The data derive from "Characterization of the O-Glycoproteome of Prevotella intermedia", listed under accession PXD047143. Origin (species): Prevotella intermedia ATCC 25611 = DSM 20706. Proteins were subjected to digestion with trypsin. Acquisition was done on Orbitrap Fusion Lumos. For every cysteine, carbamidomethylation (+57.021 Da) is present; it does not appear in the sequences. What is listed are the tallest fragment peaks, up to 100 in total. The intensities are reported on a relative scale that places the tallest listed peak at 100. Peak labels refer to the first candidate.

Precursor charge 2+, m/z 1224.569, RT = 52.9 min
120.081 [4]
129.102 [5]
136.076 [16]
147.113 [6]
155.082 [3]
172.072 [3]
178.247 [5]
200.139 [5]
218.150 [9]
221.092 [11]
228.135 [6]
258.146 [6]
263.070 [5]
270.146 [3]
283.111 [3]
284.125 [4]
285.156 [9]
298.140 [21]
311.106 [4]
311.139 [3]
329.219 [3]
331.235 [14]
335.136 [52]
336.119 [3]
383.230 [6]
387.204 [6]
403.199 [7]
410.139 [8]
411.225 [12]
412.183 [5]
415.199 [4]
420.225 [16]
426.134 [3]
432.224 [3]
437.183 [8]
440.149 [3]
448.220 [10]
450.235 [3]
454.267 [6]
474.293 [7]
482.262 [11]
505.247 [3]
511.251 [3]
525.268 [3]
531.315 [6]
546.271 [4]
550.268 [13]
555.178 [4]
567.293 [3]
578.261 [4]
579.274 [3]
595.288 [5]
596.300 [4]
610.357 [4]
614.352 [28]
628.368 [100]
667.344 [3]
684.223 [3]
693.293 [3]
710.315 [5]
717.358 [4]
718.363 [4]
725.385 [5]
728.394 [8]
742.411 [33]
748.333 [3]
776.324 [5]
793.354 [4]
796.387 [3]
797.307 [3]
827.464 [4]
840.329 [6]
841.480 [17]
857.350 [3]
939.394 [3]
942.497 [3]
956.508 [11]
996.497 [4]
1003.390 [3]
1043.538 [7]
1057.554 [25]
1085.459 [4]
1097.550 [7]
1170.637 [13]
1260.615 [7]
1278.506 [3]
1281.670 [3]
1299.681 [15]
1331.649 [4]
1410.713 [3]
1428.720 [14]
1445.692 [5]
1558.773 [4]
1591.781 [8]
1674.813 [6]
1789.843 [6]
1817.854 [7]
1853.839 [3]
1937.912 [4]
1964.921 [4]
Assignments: 147.11 y1; 218.15 y2; 331.24 y3; 474.29 y4; 531.32 y5; 628.37 y6; 742.41 y7; 841.48 y8; 956.51 y9; 1057.55 y10; 1170.64 y11; 1299.68 y12; 1428.72 y13; 1591.78 y14; 1853.84 y16; 221.09 b2; 335.14 b3; 448.22 b4; 595.29 b5; 710.32 b6; 857.35 b7; 1278.51 b10; 129.10 y1-H2O; 200.14 y2-H2O; 610.36 y6-H2O; 725.39 y7-NH3; 1281.67 y12-H2O; 1410.71 y13-H2O; 1789.84 y16-CH4SO; 578.26 b5-NH3; 693.29 b6-NH3; 793.35 b7-CH4SO; 840.33 b7-NH3; 1003.39 b8-NH3; 1085.46 b9-CH4SO; 420.23 a4; 567.29 a5; 155.08 internal PG; 172.07 internal GN; 228.14 internal NL; 263.07 internal DM(+15.99); 283.11 internal M(+15.99)Y-CO; 285.16 internal GNL; 298.14 internal PGE(+14.02); 311.11 internal M(+15.99)Y; 410.14 internal FDM(+15.99); 411.23 internal PGE(+14.02)L; 412.18 internal NPGE(+14.02); 426.13 internal DM(+15.99)Y; 432.22 internal GNLF; 440.15 internal M(+15.99)YE; 482.26 internal PGE(+14.02)LA; 555.18 internal DM(+15.99)YE; 120.08 imm. F; 136.08 imm. Y
Possible peptides:
#1 YGNLFDM(+15.99)YEEITDVNPGE(+14.02)LAK: very likely
Modifications: oxidation on M7 and methylation on E18
Matched intensity: 71%
From protein: succinate dehydrogenase (sdhA, A0A0S3UKA6)
Position in protein: 383-403